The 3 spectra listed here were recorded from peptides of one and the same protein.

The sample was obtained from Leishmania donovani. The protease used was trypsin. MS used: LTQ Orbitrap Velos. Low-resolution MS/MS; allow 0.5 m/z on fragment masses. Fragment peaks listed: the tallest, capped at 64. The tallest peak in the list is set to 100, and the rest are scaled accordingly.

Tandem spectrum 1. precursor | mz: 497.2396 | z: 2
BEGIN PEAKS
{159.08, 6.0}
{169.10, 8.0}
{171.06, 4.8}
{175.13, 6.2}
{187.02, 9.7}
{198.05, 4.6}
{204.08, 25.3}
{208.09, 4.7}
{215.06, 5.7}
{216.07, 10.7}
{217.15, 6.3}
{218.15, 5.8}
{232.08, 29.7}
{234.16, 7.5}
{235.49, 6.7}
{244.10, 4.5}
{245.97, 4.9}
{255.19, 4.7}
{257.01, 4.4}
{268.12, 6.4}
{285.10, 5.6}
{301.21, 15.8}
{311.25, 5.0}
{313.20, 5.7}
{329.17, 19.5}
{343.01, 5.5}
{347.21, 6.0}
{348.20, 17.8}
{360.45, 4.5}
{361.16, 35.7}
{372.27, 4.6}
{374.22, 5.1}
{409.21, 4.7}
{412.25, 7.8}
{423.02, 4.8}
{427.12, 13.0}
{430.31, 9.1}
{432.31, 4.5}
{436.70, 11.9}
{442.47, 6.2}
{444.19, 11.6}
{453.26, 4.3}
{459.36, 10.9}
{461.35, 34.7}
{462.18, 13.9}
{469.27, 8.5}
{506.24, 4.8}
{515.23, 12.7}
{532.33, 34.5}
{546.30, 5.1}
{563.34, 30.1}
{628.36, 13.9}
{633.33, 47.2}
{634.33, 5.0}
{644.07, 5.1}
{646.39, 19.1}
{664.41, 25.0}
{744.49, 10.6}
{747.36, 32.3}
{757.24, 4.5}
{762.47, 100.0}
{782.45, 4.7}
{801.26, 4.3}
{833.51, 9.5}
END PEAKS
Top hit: C[+57.0215]AETALNSK (99%)
Identified fragments:
y2: 234.16
y3: 348.20
y4: 461.35
y5: 532.33
y6: 633.33
y7: 762.47
y8: 833.51
b2: 232.08
b3: 361.16
b6: 646.39
y2-18: 216.07
y7-18: 744.49
b4-18: 444.19
b5-18: 515.23
b6-18: 628.36
a2: 204.08
y6+i: 634.33

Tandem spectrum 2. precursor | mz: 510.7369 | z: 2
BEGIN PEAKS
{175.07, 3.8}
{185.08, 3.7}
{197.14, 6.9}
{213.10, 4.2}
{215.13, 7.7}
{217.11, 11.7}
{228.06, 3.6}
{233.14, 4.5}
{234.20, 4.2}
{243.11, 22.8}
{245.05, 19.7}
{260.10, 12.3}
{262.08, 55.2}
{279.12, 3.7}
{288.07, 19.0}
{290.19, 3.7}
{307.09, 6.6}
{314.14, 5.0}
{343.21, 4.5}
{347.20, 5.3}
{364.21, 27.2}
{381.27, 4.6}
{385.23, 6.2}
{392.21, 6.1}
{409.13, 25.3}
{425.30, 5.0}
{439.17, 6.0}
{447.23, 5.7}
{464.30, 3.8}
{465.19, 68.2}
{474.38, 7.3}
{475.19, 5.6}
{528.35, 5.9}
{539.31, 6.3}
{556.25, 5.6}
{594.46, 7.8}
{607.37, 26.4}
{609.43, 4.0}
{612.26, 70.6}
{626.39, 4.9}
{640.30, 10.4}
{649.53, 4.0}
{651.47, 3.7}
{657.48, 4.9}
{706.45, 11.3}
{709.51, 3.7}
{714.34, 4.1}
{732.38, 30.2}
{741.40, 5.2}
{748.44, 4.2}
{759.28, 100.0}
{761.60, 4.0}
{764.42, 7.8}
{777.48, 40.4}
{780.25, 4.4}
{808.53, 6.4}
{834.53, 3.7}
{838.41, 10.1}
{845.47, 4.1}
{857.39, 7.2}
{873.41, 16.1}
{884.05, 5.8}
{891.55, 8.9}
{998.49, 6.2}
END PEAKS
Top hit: FNFFTGC[+57.0215]K (99%)
Identified fragments:
y2: 307.09
y3: 364.21
y4: 465.19
y4(2+): 233.14
y5: 612.26
y6: 759.28
y7: 873.41
b2: 262.08
b3: 409.13
b4: 556.25
b6: 714.34
y2-17: 290.19
y3-17: 347.20
y4-18: 447.23
y6-18: 741.40
b2-17: 245.05
b3-17: 392.21
b5-17: 640.30
b7-17: 857.39

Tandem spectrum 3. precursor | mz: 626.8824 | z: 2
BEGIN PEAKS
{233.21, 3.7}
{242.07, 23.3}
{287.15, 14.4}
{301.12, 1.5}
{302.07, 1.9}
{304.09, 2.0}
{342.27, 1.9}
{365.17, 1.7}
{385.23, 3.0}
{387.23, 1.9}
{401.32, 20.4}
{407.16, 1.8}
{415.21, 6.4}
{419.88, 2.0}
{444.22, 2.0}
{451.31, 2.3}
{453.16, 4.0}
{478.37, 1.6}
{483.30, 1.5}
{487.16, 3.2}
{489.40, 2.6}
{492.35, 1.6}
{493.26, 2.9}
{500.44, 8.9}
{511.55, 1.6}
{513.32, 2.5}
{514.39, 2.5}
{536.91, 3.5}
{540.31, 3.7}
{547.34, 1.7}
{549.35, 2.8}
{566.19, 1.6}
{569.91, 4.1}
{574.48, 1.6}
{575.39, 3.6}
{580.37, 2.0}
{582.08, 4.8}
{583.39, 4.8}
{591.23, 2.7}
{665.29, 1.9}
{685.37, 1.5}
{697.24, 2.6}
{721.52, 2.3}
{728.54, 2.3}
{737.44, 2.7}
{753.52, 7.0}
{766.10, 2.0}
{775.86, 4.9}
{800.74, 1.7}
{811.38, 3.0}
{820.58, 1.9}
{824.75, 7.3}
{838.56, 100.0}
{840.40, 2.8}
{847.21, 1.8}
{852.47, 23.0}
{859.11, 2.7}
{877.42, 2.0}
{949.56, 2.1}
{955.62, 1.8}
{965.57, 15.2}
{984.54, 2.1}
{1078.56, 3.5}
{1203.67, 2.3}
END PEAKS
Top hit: [+42.0106]-MIQPQLVLLR (99%)
Identified fragments:
y3: 401.32
y4: 500.44
y7: 838.56
b2: 287.15
b3: 415.21
b6: 753.52
b7: 852.47
b8: 965.57
b9: 1078.56
y8-17: 949.56

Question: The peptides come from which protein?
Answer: T-complex protein 1 subunit eta (CGC20_14800, A0A3Q8IFF2).

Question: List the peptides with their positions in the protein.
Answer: MIQPQLVLLR (1-10), CAETALNSK (156-164), FNFFTGCK (356-363).

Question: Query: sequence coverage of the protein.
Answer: They cover 27 of 570 residues (5%).